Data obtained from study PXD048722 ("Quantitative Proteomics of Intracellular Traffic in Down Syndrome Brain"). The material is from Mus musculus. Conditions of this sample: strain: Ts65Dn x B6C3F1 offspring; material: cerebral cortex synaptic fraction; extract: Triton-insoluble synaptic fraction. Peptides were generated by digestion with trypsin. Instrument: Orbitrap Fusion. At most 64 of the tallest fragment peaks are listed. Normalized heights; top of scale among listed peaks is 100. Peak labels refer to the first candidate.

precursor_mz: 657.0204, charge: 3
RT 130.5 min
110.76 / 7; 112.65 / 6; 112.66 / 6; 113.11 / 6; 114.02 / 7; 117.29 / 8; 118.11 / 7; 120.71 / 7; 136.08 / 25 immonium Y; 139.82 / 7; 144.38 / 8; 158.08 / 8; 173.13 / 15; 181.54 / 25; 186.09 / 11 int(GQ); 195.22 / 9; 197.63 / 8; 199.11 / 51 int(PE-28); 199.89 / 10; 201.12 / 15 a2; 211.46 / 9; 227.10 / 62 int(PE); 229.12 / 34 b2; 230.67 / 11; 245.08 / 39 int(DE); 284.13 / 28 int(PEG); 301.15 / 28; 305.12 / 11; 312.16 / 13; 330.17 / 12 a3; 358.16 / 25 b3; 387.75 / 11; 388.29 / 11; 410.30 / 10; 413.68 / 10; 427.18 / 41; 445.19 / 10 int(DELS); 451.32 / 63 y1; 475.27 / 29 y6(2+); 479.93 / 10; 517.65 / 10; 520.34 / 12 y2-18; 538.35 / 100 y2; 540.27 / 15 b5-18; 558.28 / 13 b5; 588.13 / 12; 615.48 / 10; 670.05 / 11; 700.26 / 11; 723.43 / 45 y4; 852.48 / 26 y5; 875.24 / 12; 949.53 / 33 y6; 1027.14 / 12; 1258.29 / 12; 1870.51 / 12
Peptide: IDELSLYSVPEGQSK[TMTpro]
Posterior probability: 0.95
Next best: IDESLLYSVPEGQSK[TMTpro] (confidence 0.05)
Source protein: MICOS complex subunit Mic26 (Apoo, Q9DCZ4)
Stretches of unproven order: I1-D2, L4-S5, L6-V9, G12-Q13